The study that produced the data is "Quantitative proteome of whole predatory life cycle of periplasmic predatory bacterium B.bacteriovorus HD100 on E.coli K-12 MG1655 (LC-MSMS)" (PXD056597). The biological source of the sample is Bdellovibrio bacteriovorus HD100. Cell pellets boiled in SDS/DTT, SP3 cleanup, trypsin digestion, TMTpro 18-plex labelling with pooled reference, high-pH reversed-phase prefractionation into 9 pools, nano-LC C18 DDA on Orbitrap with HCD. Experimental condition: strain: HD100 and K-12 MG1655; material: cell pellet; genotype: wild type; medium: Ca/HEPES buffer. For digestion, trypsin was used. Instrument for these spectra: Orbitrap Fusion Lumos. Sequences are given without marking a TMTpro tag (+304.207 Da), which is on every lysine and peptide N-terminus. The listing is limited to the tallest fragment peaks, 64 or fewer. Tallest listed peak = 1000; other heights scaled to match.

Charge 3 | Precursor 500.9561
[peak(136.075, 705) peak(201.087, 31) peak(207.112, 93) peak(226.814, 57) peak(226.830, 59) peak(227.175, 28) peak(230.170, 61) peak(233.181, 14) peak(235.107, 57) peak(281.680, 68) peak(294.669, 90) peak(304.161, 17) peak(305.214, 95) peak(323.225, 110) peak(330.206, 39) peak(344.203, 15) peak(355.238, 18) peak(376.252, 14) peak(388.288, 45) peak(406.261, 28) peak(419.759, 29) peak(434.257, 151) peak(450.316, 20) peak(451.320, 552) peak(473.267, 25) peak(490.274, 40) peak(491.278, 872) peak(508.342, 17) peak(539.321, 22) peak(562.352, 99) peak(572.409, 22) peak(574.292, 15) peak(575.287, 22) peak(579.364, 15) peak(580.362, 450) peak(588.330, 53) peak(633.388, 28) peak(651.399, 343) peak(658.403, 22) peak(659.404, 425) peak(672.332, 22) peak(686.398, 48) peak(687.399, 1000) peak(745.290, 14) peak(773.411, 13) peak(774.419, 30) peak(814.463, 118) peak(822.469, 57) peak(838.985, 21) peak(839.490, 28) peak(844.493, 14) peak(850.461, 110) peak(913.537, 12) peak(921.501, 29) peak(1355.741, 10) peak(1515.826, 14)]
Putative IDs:
#1 EGPVYAEK [0.99]
Formula: C56[13C]14H111N11[15N]4O20
Precursor mass error: -1.1 ppm
Explained intensity: 84%
Bond coverage: 7 of 7
Taxon: Bdellovibrio bacteriovorus
Measured neutral mass: 1499.846 Da
Matched peaks:
- y1 +K, 451.320
- y2 +E, 580.362
- y3 +A, 651.399
- y4 +Y, 814.463
- y5 +V, 913.537
- b1 +E, 434.257
- b2 +G, 491.278
- b3 +P, 588.330
- b4 +V, 687.399
- b5 +Y, 850.461
- b6 +A, 921.501
- y2-H2O, 562.352
- y2-H2O++, 281.680
- y3-H2O, 633.388
- b2-H2O, 473.267
- a1, 406.261
- a4, 659.404
- a5, 822.469
- internal AE, 201.087
- internal YA-CO, 207.112
- internal YA, 235.107
- imm Y, 136.075
- cleaved tag, 305.214